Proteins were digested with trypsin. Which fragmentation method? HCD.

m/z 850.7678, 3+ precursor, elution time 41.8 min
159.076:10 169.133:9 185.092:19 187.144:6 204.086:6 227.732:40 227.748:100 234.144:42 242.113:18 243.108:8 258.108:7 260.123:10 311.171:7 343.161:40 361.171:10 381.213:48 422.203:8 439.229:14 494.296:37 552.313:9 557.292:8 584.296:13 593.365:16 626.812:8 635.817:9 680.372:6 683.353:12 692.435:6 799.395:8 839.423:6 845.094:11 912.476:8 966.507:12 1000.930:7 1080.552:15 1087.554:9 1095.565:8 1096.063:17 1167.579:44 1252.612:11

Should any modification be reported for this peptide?
Yes. Mods: carbamidomethylation on C17.

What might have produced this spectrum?
SATTPVNQIQETISNNC[Carbamidomethyl]VVIFSK (confidence 99%)

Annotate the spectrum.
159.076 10 b_2
169.133 9 ?
185.092 19 ?
187.144 6 ?
204.086 6 ?
227.732 40 ?
227.748 100 ?
234.144 42 y_2
242.113 18 b_3-H2O
243.108 8 int(NQ)
258.108 7 int(QE)
260.123 10 b_3
311.171 7 int(PVN)
343.161 40 b_4-H2O
361.171 10 b_4
381.213 48 y_3
422.203 8 ?
439.229 14 int(PVNQ)
494.296 37 y_4
552.313 9 int(PVNQI)
557.292 8 b_6
584.296 13 y_10^2
593.365 16 y_5
626.812 8 ?
635.817 9 ?
680.372 6 int(PVNQIQ)
683.353 12 ?
692.435 6 y_6
799.395 8 b_8
839.423 6 ?
845.094 11 precursor-NH3^3
912.476 8 b_9
966.507 12 y_8
1000.930 7 ?
1080.552 15 y_9
1087.554 9 ?
1095.565 8 y_19^2
1096.063 17 y_19^2 13C
1167.579 44 y_10
1252.612 11 b_12-H2O

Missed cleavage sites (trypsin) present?
It has none.

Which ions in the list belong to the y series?
y2, y3, y4, y5, y6, y8, y9, y10 and y19.